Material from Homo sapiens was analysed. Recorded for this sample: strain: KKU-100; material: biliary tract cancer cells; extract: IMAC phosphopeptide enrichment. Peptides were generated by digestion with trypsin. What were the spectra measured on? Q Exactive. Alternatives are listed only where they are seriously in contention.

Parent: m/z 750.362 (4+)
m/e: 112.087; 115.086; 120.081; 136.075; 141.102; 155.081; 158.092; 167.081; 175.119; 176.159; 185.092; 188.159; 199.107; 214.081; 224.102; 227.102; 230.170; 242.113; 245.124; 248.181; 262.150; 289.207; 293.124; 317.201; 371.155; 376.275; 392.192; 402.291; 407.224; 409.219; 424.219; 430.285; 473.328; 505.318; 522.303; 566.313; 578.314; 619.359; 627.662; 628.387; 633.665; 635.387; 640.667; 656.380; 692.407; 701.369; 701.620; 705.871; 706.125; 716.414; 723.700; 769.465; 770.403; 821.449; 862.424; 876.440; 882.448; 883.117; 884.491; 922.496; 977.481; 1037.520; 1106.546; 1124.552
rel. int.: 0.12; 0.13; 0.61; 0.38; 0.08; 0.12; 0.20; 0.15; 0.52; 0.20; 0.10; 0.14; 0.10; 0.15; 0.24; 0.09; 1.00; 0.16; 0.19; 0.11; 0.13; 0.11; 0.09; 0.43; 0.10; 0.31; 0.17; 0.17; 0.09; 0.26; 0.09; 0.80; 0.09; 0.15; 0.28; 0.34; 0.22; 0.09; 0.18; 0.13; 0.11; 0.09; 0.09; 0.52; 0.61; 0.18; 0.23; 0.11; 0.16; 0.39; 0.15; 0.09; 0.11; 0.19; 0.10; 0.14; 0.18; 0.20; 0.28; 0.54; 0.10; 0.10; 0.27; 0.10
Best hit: (tmt)-SLPELDRDK(tmt)S(ph)DS(ph)DTEGLLFSR
ID confidence: 0.99
Not ruled out: none
Formula: C116[13C]8H204N30[15N]2O49P2
Theoretical neutral mass: 2997.4139 Da
Share of listed intensity explained: 58%
Bond coverage: 15 of 20
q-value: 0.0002
From protein: Band 4.1-like protein 1 (EPB41L1, Q9H4G0)
Protein positions: 639-659
Protein's organism: Homo sapiens
Interpreted peaks: 230.17 [tag ion], 430.29 [b2], 692.41 [y6], 120.08 [imm F], 922.50 [y8], 175.12 [y1], 656.38 [b4], 317.20 [b1], 522.30 [y4], 884.49 [b6], 1106.55 [y10-H3PO4], 409.22 [y3], 578.31 [b8^2], 158.09 [y1-NH3], 821.45 [y7], 245.12 [y2-NH3], 392.19 [y3-NH3], 402.29 [a2], 628.39 [a4], 262.15 [y2], 112.09 [imm R-NH3], 289.21 [a1], 1037.52 [y9], 199.11 [internal-PE-CO], 227.10 [internal-PE], 769.47 [b5], 635.39 [y5]